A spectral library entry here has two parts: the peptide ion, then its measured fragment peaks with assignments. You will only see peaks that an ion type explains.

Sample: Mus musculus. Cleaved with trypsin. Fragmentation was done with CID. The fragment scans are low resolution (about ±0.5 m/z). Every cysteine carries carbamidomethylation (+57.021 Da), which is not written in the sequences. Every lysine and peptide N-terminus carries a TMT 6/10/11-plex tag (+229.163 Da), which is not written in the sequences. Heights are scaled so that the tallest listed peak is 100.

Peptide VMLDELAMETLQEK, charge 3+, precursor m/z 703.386
867.44=100 b13^2+
633.15=86 y3
682.14=68 b10^2+
376.30=68 y1
505.26=61 y2
738.59=59 b11^2+
673.07=45 b10-18^2+
697.51=45 precursor-18^3+
631.59=28 b9^2+
930.68=19 b6
506.22=17 y2 isotope
566.84=16 b8^2+
501.52=15 b7^2+
377.24=12 y1 isotope
616.21=10 y3-17
802.77=10 b12^2+
487.43=8 y2-18
817.33=7 b5
688.57=7 b4
847.33=7 y5
615.26=6 y3-18
848.37=5 y5 isotope
589.75=5 y8^2+
1261.52=5 b9
554.48=4 y7^2+
976.47=4 y6
ID confidence: high

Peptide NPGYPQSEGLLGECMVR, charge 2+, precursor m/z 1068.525
661.12=100 b4
897.23=91 y16^2+
1475.44=84 y13
1060.15=80 precursor-17^2+
344.18=59 b1
662.17=51 b4 isotope
633.13=43 a4
1034.26=31 y9
498.19=29 b3
738.66=28 y13^2+
1792.56=26 y16
565.10=25 y4
1102.28=21 b8
751.03=16 y6
1250.36=11 y11
1775.51=10 y16-17
499.16=10 b3 isotope
864.12=10 y7
566.10=10 y4 isotope
1385.54=9 b11
1458.48=8 y13-17
886.22=8 b6
1272.34=8 b10
316.14=7 a1
1571.47=7 b13
1163.34=7 y10
1459.44=5 y13-17 isotope
887.17=5 b6 isotope
694.00=5 y5
ID confidence: high

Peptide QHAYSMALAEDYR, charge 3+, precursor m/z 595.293
509.71=100 b7^2+
566.20=61 b3 or b8^2+
723.71=55 b11^2+
653.07=43 y5
338.06=31 y2
582.08=25 y4
589.20=24 precursor-18^3+
766.12=23 y6
474.04=22 b6^2+
465.15=19 b6-18^2+
837.15=18 y7
365.17=17 b4^2+
408.70=17 b5^2+
495.32=15 b2
601.54=14 b9^2+
583.24=11 y4 isotope
666.20=9 b10^2+
453.09=7 y3
767.04=5 y6 isotope
283.63=5 b3^2+
968.15=5 y8
654.20=5 y5 isotope
838.03=4 y7 isotope
805.23=4 b12^2+
ID confidence: high